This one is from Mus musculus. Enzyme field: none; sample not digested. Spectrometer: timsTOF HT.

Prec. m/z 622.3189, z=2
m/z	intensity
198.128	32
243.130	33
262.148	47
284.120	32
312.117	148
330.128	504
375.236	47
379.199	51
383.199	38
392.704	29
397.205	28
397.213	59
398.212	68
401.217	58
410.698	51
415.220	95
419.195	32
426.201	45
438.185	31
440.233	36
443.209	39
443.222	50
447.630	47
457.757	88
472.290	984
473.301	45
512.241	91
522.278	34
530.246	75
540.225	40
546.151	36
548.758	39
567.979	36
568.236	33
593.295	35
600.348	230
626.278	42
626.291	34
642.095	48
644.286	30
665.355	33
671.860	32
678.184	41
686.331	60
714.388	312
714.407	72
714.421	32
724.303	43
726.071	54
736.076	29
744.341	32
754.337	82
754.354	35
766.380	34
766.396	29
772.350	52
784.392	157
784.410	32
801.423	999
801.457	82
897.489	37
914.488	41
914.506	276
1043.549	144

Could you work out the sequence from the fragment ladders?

Precursor m/z = 622.3189, charge = 2+, neutral mass = 1242.623 Da.

y ladder as read from the C-terminus, with water plus a proton (19.018) as the base:
y2 262.148: +243.130 = a gap that could be D + K, or R + S
y3 375.236: +113.088 = L/I
y4 472.290: +97.054 = P
y5 600.348: +128.058 = Q
y6 714.388: +114.040 = N
y7 801.423: +87.035 = S
y8 914.506: +113.083 = L/I
y9 1043.549: +129.043 = E
The last y ion falls 200.08 short of MH+, which corresponds to a gap that could be A + E, or C + P

In the b series, reading runs from the N-terminus and begins at a proton (1.007):
b? 330.128: +329.121 = residues left unassigned
b? 443.209: +113.081 = L/I
b? 530.246: +87.037 = S
b? 644.286: +114.040 = N
b? 772.350: +128.064 = Q

Reading, N- to C-terminus: <gap 200.08>ELSNQPL<gap 243.130> (unresolved stretches are given as masses). L is written for L/I.

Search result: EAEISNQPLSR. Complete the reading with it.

- EA: calculated 200.080, observed 200.08
- SR: calculated 243.133, observed 243.130
Calculated mass 1242.620 Da; observed 1242.623 Da.

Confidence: 99%
Marked peaks: 262.148 y_2, 375.236 y_3, 472.290 y_4, 600.348 y_5, 714.388 y_6, 801.423 y_7, 401.217 y_7^2, 914.506 y_8, 457.757 y_8^2, 1043.549 y_9, 522.278 y_9^2, 330.128 b_3, 443.209 b_4, 530.246 b_5, 644.286 b_6, 772.350 b_7, 784.392 y_7-17, 392.704 y_7-17^2, 897.489 y_8-17, 312.117 b_3-18, 512.241 b_5-18, 626.278 b_6-18, 754.337 b_7-18, 415.220 a_4, 443.222 internal ISNQ